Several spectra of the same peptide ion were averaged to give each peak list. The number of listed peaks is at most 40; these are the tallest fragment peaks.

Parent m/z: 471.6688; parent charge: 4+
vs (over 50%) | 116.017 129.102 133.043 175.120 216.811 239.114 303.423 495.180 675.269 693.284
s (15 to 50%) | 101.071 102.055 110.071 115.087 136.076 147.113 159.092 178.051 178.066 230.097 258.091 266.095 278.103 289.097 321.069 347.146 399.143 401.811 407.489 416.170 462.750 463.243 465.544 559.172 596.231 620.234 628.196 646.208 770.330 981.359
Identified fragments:
175.120 y1 +R
495.180 y3 +C[+57.0215]C[+57.0215]
596.231 y4 +T
693.284 y5 +P
347.146 y5^2
981.359 y7 +C[+57.0215]Q
239.114 b2 +TH
399.143 b3 +C[+57.0215]
559.172 b4 +C[+57.0215]
646.208 b5 +S
675.269 y5-H2O
628.196 b5-H2O
230.097 int. PC[+57.0215]-CO
258.091 int. PC[+57.0215]
289.097 int. C[+57.0215]Q
321.069 int. C[+57.0215]C[+57.0215]
101.071 imm Q
110.071 imm H
133.043 imm C(cam)
Best hit: THC[+57.0215]C[+57.0215]SPC[+57.0215]C[+57.0215]QPTC[+57.0215]C[+57.0215]R - 99%
Share of listed intensity explained: 55%; Bond coverage: 9 of 13

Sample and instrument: Sample from Escherichia coli. Tandem mass spectra were obtained by HCD.